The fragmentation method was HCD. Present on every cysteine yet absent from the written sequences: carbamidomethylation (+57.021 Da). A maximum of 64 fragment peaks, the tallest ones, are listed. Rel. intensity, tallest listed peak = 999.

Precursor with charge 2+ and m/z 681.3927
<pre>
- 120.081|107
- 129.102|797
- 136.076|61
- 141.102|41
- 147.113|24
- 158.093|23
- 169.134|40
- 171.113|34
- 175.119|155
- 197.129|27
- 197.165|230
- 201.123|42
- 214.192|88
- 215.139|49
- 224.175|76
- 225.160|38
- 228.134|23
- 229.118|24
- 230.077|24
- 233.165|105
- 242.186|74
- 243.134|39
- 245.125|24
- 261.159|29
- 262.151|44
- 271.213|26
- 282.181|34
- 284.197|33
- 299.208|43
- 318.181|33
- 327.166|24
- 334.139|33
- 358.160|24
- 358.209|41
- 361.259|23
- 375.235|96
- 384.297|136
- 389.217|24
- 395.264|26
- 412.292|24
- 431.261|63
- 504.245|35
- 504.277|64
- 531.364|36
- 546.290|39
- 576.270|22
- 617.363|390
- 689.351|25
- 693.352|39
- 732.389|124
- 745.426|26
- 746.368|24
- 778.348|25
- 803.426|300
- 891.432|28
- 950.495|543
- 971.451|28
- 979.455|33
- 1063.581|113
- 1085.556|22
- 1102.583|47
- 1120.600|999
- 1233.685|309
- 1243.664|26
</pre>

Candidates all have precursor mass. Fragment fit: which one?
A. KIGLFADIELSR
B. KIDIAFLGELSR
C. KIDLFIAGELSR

KIGLFADIELSR, option A. Ion types: b and y; matched: 15 for A, 7 for B and 9 for C.

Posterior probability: 99%
Assigned peaks:
120.081 immonium F
158.093 y1-NH3
171.113 int(IG)
175.119 y1
201.123 int(LS)
214.192 a2
215.139 int(IE-CO)
224.175 b2-H2O
225.160 b2-NH3
229.118 int(DI)
233.165 int(LF-CO)
242.186 b2
243.134 int(IE)
245.125 y2-NH3
261.159 int(LF)
262.151 y2
271.213 a3
282.181 b3-NH3
284.197 int(IGL)
299.208 b3
318.181 int(GLF)
334.139 int(FAD)
358.160 int(DIE)
358.209 y3-NH3
375.235 y3
384.297 a4
389.217 int(GLFA)
395.264 b4-NH3
412.292 b4
504.277 y4
617.363 y5
732.389 y6
745.426 b7
803.426 y7
950.495 y8
1063.581 y9
1102.583 y10-H2O
1120.600 y10
1233.685 y11